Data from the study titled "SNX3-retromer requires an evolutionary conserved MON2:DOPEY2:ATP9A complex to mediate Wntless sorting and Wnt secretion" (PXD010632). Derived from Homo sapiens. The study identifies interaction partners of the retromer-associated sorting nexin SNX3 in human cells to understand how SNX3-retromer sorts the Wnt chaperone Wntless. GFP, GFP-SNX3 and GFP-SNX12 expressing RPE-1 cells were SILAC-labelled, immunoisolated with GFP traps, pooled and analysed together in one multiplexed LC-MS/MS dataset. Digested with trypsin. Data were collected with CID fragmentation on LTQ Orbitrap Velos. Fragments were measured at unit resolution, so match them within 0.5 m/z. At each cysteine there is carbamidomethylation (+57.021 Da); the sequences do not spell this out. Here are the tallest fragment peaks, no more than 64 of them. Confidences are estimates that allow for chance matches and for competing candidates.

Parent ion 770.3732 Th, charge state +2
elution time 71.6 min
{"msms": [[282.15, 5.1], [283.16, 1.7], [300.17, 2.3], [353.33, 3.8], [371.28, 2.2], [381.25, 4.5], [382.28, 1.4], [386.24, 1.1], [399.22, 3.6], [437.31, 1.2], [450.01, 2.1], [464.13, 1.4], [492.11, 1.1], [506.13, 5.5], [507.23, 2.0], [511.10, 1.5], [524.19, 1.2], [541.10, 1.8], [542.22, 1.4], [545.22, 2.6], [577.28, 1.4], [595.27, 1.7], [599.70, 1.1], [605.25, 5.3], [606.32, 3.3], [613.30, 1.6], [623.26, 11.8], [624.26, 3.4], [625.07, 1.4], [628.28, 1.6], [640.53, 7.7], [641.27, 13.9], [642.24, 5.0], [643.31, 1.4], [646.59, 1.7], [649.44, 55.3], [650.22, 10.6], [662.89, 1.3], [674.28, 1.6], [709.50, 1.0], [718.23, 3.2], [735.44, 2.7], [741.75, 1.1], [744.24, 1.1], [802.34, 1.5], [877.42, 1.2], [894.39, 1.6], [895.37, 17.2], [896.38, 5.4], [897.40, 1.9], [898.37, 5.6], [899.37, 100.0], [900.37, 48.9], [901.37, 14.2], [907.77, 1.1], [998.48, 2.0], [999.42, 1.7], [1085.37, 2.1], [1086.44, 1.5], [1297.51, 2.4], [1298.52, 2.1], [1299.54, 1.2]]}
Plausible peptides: {"ELPDSVPQECTVR(+10)": "99%"}
Intensity explained: 63%
Bonds covered: 5 of 12
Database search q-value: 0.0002
From protein: Myoferlin (MYOF, Q9NZM1)
Neutral mass: 1538.732 Da
Explained peaks:
y4+	545.22
b6-H2O+	623.26
b6-H2O+ isotope	624.26
b6+	641.27
b6+ isotope	642.24
y11++	649.44
y7+	899.37
y7+ isotope	900.37
y8+	998.48
y9+	1085.37
y9+ isotope	1086.44
y11+	1297.51
y11+ isotope	1298.52